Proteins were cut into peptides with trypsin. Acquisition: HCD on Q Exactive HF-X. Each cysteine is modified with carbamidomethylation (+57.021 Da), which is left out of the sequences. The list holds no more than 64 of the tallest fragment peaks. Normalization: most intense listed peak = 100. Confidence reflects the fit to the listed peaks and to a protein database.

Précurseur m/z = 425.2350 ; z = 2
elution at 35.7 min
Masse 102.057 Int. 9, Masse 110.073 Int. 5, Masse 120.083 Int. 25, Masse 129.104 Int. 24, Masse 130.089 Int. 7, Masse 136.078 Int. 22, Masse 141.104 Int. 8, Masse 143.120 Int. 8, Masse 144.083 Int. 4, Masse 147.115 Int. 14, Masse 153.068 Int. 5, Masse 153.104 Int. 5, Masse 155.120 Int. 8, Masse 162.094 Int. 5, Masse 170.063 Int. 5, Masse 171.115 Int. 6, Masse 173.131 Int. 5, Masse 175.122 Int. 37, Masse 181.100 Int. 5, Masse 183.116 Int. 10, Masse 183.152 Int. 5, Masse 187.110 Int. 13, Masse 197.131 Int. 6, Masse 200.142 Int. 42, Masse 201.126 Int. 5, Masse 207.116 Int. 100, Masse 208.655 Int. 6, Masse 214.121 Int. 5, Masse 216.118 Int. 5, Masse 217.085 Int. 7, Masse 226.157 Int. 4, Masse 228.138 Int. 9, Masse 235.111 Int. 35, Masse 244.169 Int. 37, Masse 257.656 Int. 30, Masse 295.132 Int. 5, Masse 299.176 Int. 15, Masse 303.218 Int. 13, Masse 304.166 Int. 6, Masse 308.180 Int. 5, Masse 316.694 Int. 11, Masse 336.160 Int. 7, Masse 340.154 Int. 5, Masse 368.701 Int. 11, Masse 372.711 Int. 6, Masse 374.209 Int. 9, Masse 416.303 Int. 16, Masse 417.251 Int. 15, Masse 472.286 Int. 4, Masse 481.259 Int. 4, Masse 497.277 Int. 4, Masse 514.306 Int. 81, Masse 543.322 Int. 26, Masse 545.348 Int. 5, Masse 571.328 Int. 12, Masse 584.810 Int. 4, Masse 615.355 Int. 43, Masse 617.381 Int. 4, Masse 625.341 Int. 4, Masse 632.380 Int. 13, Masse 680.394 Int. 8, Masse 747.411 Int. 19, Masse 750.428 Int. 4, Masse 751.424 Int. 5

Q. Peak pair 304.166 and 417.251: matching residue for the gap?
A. The gap amounts to 113.085; the matching residue is leucine or isoleucine (L/I) at residue mass 113.084.

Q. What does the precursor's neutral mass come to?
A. 848.455 Da, obtained as 2 × (m/z − 1.00728).

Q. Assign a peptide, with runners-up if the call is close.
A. SFTPIER (prob. 98%)

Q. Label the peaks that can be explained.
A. 102.057 [immonium E], 120.083 [immonium F], 175.122 [y1], 207.116 [a2], 235.111 [b2], 257.656 [y4++], 299.176 [y5-H2O++], 304.166 [y2], 308.180 [y5++], 336.160 [b3], 372.711 [y6-H2O++], 417.251 [y3], 497.277 [y4-NH3], 514.306 [y4], 615.355 [y5]

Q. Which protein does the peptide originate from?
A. DUF2129 domain-containing protein (ylbG, A0A1D2LWF4, Brochothrix thermosphacta), residues 2 to 8.

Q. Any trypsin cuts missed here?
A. Count: 0.

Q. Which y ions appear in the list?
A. y1, y2, y3, y4 and y5.